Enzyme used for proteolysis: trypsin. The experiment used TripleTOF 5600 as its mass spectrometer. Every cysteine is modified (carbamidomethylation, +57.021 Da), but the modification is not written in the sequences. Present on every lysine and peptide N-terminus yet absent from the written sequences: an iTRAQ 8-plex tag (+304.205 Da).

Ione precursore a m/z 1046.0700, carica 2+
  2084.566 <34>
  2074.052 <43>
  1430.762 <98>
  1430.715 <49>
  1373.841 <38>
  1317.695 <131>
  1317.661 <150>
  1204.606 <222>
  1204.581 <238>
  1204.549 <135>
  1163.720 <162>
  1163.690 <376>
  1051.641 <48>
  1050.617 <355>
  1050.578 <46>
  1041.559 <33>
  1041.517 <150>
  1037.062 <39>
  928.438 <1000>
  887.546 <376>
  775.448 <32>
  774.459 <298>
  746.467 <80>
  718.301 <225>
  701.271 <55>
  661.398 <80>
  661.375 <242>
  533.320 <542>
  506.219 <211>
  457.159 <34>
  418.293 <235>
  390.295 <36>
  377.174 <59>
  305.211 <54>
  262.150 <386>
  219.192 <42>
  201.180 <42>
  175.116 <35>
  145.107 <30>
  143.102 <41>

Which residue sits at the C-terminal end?
The residue is arginine (R).

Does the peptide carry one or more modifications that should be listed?
Negative.

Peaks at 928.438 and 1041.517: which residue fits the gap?
Observed 113.079, residue mass 113.084, matched to leucine or isoleucine (L/I).

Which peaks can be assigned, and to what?
175.116 y1 | 262.150 y2 | 377.174 y3 | 506.219 y4 | 718.301 y6 | 928.438 y8 | 1041.517 y9 | 1204.581 y10 | 1317.661 y11 | 1430.762 y12 | 418.293 b1 | 533.320 b2 | 661.375 b3 | 774.459 b4 | 887.546 b5 | 1050.617 b6 | 1163.690 b7 | 1373.841 b9 | 701.271 y6-NH3 | 390.295 a1 | 746.467 a4 | 1037.062 precursor-H2O^2+ | 305.211 whole tag

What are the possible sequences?
LDQLIYIPLPDEDSR
Confidence in the match: firm, 99%
Could also be: n/a

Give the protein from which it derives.
Cell division cycle protein 48 (Ahy_A06g028577, A0A445CRD7), residues 654 to 668 (not unique: other genes encoding it, 2).